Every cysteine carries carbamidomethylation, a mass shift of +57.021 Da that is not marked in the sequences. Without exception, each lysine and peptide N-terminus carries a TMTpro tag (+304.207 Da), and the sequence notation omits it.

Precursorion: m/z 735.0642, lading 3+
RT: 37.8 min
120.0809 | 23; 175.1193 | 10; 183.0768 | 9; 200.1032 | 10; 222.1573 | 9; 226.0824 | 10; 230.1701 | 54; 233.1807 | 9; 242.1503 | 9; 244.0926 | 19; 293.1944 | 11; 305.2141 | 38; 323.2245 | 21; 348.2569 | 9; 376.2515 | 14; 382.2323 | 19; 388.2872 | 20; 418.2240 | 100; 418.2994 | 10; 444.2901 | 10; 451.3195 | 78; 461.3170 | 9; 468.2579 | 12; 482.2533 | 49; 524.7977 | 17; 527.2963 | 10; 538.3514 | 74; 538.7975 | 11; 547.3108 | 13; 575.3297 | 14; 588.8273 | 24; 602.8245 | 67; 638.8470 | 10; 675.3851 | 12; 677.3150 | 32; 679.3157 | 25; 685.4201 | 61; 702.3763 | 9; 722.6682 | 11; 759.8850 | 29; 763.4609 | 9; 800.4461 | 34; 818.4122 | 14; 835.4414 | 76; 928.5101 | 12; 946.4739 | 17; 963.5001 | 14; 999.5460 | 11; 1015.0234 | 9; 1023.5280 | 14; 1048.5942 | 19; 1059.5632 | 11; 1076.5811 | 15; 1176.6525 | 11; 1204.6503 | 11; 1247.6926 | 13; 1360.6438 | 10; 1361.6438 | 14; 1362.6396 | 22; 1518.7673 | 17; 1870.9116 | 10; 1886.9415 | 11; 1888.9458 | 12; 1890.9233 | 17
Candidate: RMQDQLQAQDFSK (99%)
PTMs: only the fixed ones | Backbone bonds with an ion: 10 of 12 | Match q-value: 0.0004 | From protein: EH domain-containing protein 3 (Ehd3, Q8R491) | Location: 358-370 | Organism: Rattus norvegicus | Precursor neutral mass: 2202.171 Da | Order taken from the database: M2-D4
Assigned peaks:
451.3195: y1
538.3514: y2
685.4201: y3
800.4461: y4
928.5101: y5
999.5460: y6
461.3170: b1
835.4414: b4
418.2240: b4²⁺
963.5001: b5
482.2533: b5²⁺
1076.5811: b6
538.7975: b6²⁺
1204.6503: b7
602.8245: b7²⁺
702.3763: b9²⁺
1518.7673: b10
759.8850: b10²⁺
575.3297: b2-NH3
818.4122: b4-NH3
946.4739: b5-NH3
1059.5632: b6-NH3
1048.5942: a6
1176.6525: a7
200.1032: int QA
242.1503: int QL
244.0926: int QD
120.0809: imm(F)
305.2141: cleaved tag

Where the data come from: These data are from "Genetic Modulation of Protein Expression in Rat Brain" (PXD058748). Material from Rattus norvegicus was analysed. The sample: material: whole brain. Peptides were produced with trypsin as the protease. These are HCD spectra acquired on Orbitrap Fusion.